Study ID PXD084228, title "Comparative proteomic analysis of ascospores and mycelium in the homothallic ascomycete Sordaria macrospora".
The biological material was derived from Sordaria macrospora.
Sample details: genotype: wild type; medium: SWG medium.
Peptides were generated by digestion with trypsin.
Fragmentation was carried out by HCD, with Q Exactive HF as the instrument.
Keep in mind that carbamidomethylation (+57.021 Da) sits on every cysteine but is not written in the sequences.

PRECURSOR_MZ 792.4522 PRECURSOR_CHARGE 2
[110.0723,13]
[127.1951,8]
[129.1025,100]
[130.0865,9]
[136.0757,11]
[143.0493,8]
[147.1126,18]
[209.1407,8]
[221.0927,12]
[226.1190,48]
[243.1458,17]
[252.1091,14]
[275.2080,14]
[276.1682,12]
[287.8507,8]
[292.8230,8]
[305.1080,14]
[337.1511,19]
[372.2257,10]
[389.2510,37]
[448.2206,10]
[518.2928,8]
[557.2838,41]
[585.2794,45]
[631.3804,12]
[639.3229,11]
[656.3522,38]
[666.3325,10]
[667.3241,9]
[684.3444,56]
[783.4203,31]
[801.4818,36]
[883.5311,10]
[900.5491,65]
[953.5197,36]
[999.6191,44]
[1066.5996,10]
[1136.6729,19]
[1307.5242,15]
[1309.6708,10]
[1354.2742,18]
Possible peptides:
#1 YGLNHVVGLIENKK (near certain, 99%)
Modifications: none
Formula: C72H118N20O20
Monoisotopic mass: 1582.8831 Da
Error: +4.2 ppm
Bond coverage: 10 of 13
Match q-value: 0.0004
Species: Sordaria macrospora
Neutral mass: 1582.890 Da
Peak annotations: 147.1126 is y1, 275.2080 is y2, 389.2510 is y3, 518.2928 is y4, 631.3804 is y5, 801.4818 is y7, 900.5491 is y8, 999.6191 is y9, 1136.6729 is y10, 221.0927 is b2, 448.2206 is b4, 585.2794 is b5, 684.3444 is b6, 783.4203 is b7, 953.5197 is b9, 1066.5996 is b10, 1309.6708 is b12, 129.1025 is y1-H2O, 130.0865 is y1-NH3, 372.2257 is y3-NH3, 883.5311 is y8-NH3, 666.3325 is b6-H2O, 667.3241 is b6-NH3, 557.2838 is a5, 656.3522 is a6, 243.1458 is int. NK, 252.1091 is int. NH, 110.0723 is imm. H, 136.0757 is imm. Y